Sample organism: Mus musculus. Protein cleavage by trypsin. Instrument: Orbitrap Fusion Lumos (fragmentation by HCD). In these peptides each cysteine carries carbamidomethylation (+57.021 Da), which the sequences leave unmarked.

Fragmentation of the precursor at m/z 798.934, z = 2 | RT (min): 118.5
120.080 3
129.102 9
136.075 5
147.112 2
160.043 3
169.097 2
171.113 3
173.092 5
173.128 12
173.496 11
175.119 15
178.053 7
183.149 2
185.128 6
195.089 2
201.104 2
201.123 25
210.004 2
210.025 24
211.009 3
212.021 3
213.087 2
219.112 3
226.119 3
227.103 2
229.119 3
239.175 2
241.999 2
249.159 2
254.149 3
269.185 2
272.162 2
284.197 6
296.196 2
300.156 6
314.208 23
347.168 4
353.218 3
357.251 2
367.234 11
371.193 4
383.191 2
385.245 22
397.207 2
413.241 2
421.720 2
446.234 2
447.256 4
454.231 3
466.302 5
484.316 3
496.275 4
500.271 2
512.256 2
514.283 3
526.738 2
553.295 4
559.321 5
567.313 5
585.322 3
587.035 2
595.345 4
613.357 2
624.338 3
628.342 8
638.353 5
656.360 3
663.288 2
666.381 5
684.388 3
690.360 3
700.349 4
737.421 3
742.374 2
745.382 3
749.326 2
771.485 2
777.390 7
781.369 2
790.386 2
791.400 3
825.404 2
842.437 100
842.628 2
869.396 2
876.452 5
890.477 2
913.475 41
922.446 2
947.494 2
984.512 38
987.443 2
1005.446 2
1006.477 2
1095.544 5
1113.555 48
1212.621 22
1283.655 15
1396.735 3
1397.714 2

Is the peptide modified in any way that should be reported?
Modifications to report: none.

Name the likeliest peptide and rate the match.
#1 TVLAVEAAPGELVGDR (very high)

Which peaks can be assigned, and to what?
842.44 [y8], 1113.56 [y11], 913.48 [y9], 984.51 [y10], 201.12 [b2], 314.21 [b3], 1212.62 [y12], 385.25 [b4], 175.12 [y1], 1283.66 [y13], 173.13 [a2], 367.23 [b4-H2O], 284.20 [int VLA], 300.16 [int AVE], 185.13 [int LA], 466.30 [b5-H2O], 1095.54 [y11-H2O], 559.32 [y5], 666.38 [b7-H2O], 496.28 [int PGELV], 347.17 [y3], 371.19 [int AVEA], 595.35 [b6-H2O], 553.30 [int PGELVG], 737.42 [b8-H2O], 745.38 [y7], 690.36 [y14-NH3 2+], 684.39 [b7], 229.12 [int VE], 171.11 [int AV], 1396.74 [y14], 484.32 [b5], 226.12 [int APG], 397.21 [int PGEL], 296.20 [b3-H2O], 357.25 [a4], 169.10 [int AP], 825.40 [y8-NH3], 446.23 [y4], 413.24 [int LAVE], 613.36 [b6], 421.72 [y8 2+]

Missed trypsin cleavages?
None.

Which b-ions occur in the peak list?
b2, b3, b4, b5, b6 and b7.

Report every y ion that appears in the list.
y1, y3, y4, y5, y7, y8, y9, y10, y11, y12, y13 and y14.

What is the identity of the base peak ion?
m/z 842.437: y8, the last 8 residues (PGELVGDR), charge 1+.